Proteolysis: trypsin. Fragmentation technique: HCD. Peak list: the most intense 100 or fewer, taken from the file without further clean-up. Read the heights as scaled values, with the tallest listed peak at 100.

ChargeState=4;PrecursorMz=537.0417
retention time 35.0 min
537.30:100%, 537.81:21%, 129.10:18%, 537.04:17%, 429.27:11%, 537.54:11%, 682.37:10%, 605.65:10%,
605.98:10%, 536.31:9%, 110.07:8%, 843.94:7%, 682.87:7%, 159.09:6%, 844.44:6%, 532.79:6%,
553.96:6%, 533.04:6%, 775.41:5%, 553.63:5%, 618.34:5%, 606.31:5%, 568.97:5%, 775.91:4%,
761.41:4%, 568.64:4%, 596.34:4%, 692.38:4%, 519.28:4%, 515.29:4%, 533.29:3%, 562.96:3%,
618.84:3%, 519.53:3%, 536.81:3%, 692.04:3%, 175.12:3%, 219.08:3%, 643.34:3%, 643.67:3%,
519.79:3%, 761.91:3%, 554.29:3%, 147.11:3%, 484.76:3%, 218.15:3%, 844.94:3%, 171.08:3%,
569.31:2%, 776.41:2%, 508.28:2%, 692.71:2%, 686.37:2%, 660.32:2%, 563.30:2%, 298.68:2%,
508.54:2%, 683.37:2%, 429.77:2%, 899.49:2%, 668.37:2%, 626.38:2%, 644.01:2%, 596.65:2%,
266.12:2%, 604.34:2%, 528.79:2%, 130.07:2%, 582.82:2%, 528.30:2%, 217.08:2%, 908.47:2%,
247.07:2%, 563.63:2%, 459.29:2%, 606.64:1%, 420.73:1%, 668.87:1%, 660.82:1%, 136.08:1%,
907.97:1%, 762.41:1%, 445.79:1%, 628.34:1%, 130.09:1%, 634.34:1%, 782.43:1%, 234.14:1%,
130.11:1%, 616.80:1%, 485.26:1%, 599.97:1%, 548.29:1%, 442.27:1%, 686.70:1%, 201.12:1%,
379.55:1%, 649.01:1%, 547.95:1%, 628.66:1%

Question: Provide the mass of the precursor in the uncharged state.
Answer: First m/z − 1.00728, then × 4: 2144.138 Da.

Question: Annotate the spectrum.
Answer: y2 +KA at 218.15, y4 +QL at 459.29, y5++ +H at 298.68, y6 +W at 782.43, y17++++ at 508.28, b2 +DM at 247.07, b7++ at 420.73, b8++ +Q at 484.76, b10++ +PV at 582.82, b11++ +A at 618.34, b12++ +Q at 682.37, b13++ +W at 775.41, b14++ +H at 843.94, b14+++ at 562.96, b15++ +Q at 907.97, b15+++ at 605.65, b16+++ +L at 643.34, y2-NH3 at 201.12, y4-NH3 at 442.27, a2 at 219.08, precursor-NH3++++ at 532.79, precursor++++ at 537.04, imm. H at 110.07, imm. W at 159.09, b8++ M+1 at 485.26, y17++++ M+1 at 508.54, precursor-NH3++++ M+1 at 533.04, precursor-NH3++++ M+2 at 533.29, b14+++ M+1 at 563.30, b14+++ M+2 at 563.63, b15+++ M+1 at 605.98, b15+++ M+2 at 606.31, b15+++ M+3 at 606.64, b11++ M+1 at 618.84, b16+++ M+1 at 643.67, b16+++ M+2 at 644.01, b12++ M+1 at 682.87, b12++ M+2 at 683.37, b13++ M+1 at 775.91, b13++ M+2 at 776.41, b14++ M+1 at 844.44, b14++ M+2 at 844.94, b15++ M+1 at 908.47

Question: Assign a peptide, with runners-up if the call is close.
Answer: DMIARPRQPVAQWHQLKA
Match confidence: high
Competing matches: none close